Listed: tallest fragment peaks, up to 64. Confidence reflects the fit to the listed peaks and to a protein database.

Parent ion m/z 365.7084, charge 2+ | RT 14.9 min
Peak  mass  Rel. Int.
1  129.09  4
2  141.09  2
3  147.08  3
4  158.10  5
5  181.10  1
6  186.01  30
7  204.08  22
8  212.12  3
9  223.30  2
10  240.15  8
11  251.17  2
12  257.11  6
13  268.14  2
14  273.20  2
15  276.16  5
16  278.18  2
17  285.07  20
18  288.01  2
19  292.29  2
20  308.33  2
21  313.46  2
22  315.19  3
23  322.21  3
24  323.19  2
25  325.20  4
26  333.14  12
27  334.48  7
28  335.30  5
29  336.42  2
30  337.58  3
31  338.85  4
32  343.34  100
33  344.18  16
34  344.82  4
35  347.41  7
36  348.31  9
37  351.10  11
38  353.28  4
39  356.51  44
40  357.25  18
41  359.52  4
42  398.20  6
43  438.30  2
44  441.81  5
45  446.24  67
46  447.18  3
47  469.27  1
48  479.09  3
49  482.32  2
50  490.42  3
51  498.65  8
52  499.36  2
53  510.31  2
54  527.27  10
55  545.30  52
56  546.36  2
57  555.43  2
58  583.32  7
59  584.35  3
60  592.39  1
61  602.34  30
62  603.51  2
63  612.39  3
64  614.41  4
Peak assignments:
m/z 446.24: y4+
m/z 545.30: y5+
m/z 356.51: parent-H2O++
m/z 186.01: b2+
m/z 602.34: y6+
m/z 204.08: y2+
m/z 285.07: b3+
m/z 333.14: y3+
m/z 527.27: b5+
m/z 398.20: b4+
m/z 257.11: a3+
m/z 158.10: a2+
m/z 447.18: y4+ iso1
m/z 315.19: y3-H2O+
m/z 147.08: y1+
m/z 546.36: y5+ iso1
m/z 603.51: y6+ iso1
Peptide candidates:
  (cam)-AGVIEGK (80%)
Neutral mass: 729.402 Da

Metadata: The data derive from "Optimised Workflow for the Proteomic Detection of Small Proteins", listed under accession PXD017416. organism=Bacillus subtilis subsp. subtilis str. 168. Recorded for this sample: strain: 168 trp+; material: cells; extract: Lys-C digest; method: LTQ Orbitrap Elite, CID. Fragmentation method: CID. Fragments were measured at unit resolution, so match them within 0.5 m/z.